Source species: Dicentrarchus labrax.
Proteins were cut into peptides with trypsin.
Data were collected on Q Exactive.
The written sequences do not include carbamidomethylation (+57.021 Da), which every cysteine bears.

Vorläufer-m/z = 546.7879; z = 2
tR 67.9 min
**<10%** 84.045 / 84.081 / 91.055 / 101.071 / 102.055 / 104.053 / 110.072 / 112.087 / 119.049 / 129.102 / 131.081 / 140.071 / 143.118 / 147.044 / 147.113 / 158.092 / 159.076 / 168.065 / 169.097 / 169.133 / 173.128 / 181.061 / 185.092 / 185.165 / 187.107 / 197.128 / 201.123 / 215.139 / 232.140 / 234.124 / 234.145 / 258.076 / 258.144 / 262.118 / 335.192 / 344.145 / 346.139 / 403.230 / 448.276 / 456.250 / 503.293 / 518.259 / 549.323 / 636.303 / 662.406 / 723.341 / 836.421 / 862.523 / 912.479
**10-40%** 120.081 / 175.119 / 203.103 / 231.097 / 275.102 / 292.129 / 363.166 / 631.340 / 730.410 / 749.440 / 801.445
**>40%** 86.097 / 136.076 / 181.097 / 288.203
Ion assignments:
immonium Y: 136.076
y2: 288.203
immonium L/I: 86.097
y7: 801.445
b2: 292.129
y5: 631.340
y1: 175.119
b3: 363.166
b2-NH3: 275.102
y6: 730.410
y3: 403.230
immonium Q: 101.071
immonium Q-NH3: 84.045
y4: 518.259
y8-NH3: 912.479
internal LDD: 344.145
y8-H2O(2+): 456.250
y1-NH3: 158.092
b3-NH3: 346.139
immonium R-NH3: 112.087
Leading candidate: YQAVLDDLR
Probability: 0.99
Modified residues: none
Monoisotopic mass: 1091.5611 Da
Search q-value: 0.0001
Protein match: Keratin 18a, tandem duplicate 1 (LOC127377292, A0A8P4KAR8)
Residues: 135-143
Organism: Dicentrarchus labrax
Probably mixed in: TELSLTLTSK (2+, m/z 546.81): y1 147.113, b2 231.097, y2 234.145, y3 335.192, y4 448.276, y5 549.323, y6 662.406, y7 749.440, y8 862.523